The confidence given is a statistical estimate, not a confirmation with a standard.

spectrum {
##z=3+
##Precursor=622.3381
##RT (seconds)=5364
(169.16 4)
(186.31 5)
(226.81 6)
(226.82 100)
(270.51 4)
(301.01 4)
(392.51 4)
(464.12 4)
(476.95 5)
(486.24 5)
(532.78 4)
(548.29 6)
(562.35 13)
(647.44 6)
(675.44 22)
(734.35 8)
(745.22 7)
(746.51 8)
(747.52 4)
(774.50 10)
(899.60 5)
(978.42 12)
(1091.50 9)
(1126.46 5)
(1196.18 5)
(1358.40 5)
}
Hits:
1. [TMTpro]-LSGLVLDEADEMLR (90%)
Modifications: a TMTpro tag on the N-terminus; Calculated monoisotopic mass: 1863.9937 Da; Error: -0.6 ppm; Explained intensity: 35%; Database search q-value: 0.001; Precursor neutral mass: 1863.992 Da; Residues whose order the peaks leave open: L1-G3, D7-E8, A9-D10, E11-R14
Identified fragments: 675.44 -> b4 | 562.35 -> b3 | 978.42 -> y8 | 774.50 -> b5 | 1091.50 -> y9 | 746.51 -> a5 | 734.35 -> y6 | 647.44 -> a4 | 548.29 -> y4

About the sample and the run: The proteins had been digested by trypsin. Spectra were acquired on Orbitrap Fusion Lumos.